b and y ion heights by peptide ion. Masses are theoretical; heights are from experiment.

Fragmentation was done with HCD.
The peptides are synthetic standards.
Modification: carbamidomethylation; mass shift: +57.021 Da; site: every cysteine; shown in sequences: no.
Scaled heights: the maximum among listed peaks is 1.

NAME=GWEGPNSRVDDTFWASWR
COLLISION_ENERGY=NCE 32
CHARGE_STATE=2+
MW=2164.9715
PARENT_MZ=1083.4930
ProductMz|RelativeIntensity|Annotation
175.119|0.36|y1
244.108|0.19|b2
361.198|0.09|y2
373.151|0.02|b3
430.172|0.02|b4
448.230|0.12|y3
519.267|0.11|y4
705.347|0.10|y5
731.323|0.02|b13++
763.363|0.06|y12++
824.363|0.04|b14++
852.415|0.09|y6
859.882|0.03|b15++
868.911|0.05|y14++
884.401|0.08|b8
897.421|1.00|y15++
953.463|0.88|y7
961.943|0.07|y16++
983.469|0.04|b9
1068.490|0.49|y8
1098.496|0.38|b10
1183.517|0.13|y9
1213.523|0.66|b11
1282.585|0.15|y10
1314.571|0.04|b12
1461.639|0.07|b13
1647.719|0.05|b14
1718.756|0.07|b15
1805.788|0.04|b16
1991.867|0.04|b17
//

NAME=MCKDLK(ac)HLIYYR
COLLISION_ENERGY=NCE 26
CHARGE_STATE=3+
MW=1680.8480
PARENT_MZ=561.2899
ProductMz|RelativeIntensity|Annotation
175.119|0.07|y1
292.078|0.18|b2
338.182|0.02|y2
432.740|0.19|y6++
478.228|0.36|b7++
501.246|0.24|y3
517.793|0.09|y7++
534.770|0.26|b8++
574.335|0.12|y8++
591.312|0.10|b9++
614.330|0.42|y4
631.848|0.32|y9++
672.844|0.03|b10++
695.896|1.00|y10++
727.414|0.36|y5
775.911|0.78|y11++
818.390|0.10|b6
864.473|0.22|y6
1034.578|0.03|y7
//

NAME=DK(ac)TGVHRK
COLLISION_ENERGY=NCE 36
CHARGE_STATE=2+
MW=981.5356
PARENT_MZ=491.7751
ProductMz|RelativeIntensity|Annotation
147.113|0.17|y1
286.140|0.52|b2
303.214|0.14|y2
349.209|0.13|y6++
387.187|0.19|b3
434.262|0.19|y7++
440.273|0.37|y3
596.363|0.83|y5
697.410|1.00|y6
//

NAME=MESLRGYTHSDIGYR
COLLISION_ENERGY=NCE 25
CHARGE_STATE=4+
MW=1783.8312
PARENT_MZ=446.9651
ProductMz|RelativeIntensity|Annotation
175.119|0.02|y1
261.090|0.04|b2
395.204|0.08|y3
424.206|0.03|y7++
426.524|0.02|b11+++
474.730|0.01|y8++
479.913|0.01|y12+++
508.288|0.08|y4
508.923|0.49|y13+++
551.938|1.00|y14+++
584.773|0.01|y10++
623.315|0.06|y5
710.347|0.10|y6
//